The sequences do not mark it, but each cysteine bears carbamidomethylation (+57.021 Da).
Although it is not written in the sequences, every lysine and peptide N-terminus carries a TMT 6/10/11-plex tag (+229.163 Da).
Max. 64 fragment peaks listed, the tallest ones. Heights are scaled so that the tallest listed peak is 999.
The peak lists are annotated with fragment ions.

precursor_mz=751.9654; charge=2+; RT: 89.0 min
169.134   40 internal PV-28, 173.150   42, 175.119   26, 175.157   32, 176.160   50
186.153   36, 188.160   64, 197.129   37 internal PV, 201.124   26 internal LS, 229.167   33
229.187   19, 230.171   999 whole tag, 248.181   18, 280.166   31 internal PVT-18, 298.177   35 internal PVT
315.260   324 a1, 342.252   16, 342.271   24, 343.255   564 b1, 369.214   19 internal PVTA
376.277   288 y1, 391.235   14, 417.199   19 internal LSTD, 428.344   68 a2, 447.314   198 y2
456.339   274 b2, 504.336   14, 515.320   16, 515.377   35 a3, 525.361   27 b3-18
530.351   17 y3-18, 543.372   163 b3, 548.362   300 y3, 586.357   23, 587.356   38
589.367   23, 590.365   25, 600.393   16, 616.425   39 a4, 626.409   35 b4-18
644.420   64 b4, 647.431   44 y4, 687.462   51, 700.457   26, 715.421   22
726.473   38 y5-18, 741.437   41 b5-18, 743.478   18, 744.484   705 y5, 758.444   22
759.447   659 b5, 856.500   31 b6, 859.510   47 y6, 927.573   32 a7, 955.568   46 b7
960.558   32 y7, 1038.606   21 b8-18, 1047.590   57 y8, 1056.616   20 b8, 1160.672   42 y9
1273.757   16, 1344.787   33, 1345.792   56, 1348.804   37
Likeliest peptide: LLSTDPVTAK (0.99)
PTMs: only the fixed ones | Chemical formula: C62[13C]8H121N13[15N]2O20 | Monoisotopic mass: 1501.9121 Da | Error: +2.7 ppm

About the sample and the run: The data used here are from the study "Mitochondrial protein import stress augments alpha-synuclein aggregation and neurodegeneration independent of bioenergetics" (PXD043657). Taxonomy: Mus musculus. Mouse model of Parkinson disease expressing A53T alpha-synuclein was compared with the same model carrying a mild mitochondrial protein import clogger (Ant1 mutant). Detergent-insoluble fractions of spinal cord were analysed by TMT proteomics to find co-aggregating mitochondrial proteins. Conditions of this sample: material: spinal cord, Triton X-100 insoluble fraction; extract: 0.5% Triton X-100 insoluble fraction. The protease here was trypsin. Acquired on Orbitrap Fusion Lumos.